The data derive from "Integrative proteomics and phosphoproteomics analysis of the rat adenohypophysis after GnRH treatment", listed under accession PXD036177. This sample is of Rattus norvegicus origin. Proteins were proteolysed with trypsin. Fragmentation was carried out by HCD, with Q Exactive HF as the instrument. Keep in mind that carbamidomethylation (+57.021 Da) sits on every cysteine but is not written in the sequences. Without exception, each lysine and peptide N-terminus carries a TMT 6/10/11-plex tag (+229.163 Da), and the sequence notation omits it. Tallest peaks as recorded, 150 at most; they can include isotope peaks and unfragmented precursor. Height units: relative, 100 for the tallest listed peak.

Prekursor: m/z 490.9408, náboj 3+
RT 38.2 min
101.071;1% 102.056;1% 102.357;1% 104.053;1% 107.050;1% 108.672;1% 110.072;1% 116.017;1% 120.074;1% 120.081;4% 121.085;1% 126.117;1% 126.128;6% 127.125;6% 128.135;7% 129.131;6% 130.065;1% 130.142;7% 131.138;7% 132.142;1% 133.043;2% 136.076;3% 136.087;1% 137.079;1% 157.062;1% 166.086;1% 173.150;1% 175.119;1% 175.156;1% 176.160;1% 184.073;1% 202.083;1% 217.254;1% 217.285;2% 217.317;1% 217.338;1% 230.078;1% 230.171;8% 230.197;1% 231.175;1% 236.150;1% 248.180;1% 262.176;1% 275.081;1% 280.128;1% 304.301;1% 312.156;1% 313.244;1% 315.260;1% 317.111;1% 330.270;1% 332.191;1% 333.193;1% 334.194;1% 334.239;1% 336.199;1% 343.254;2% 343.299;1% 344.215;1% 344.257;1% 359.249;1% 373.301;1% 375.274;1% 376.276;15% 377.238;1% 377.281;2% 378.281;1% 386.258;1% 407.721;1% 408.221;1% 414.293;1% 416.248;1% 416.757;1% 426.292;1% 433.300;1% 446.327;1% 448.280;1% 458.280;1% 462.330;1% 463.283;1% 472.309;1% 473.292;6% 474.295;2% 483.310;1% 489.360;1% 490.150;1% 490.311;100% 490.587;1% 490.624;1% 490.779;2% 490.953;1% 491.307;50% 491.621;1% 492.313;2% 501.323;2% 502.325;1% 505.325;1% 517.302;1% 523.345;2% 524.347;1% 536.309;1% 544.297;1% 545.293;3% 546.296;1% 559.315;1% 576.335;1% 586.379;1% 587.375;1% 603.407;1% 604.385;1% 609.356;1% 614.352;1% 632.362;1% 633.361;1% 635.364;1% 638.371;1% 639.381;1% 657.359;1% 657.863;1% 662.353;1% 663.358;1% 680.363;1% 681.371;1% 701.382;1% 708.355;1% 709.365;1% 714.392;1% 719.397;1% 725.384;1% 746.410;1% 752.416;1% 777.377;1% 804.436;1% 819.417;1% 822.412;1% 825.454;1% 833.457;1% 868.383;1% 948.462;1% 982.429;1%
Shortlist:
1. LASMSNDFK - 99%
Modifications: only the fixed ones | Cleavages seen: 8 of 8 | Protein match: Syntaxin-5 (Stx5, Q08851) | Protein positions: 183-191 | Species: Rattus norvegicus | Neutral mass: 1469.801 Da | Stretches of unproven order: none
Interpreted peaks: 376.276 y1 +K, 523.345 y2 +F, 262.176 y2^2, 638.371 y3 +D, 752.416 y4 +N, 343.254 b1 +L, 414.293 b2 +A, 501.323 b3 +S, 632.362 b4 +M, 719.397 b5 +S, 948.462 b7 +ND, 359.249 y1-NH3, 822.412 y5-NH3, 483.310 b3-H2O, 614.352 b4-H2O, 701.382 b5-H2O, 315.260 a1, 317.111 internal-SND, 104.053 imm. M, 120.081 imm. F, 230.171 whole tag, 126.117 reporter, 126.128 reporter, 127.125 reporter, 128.135 reporter, 129.131 reporter, 130.142 reporter, 131.138 reporter, 121.085 imm. F isotope, 132.142 reporter isotope, 231.175 whole tag isotope, 344.257 b1 isotope, 377.281 y1 isotope, 378.281 y1 2nd isotope, 502.325 b3 isotope, 524.347 y2 isotope, 633.361 b4 isotope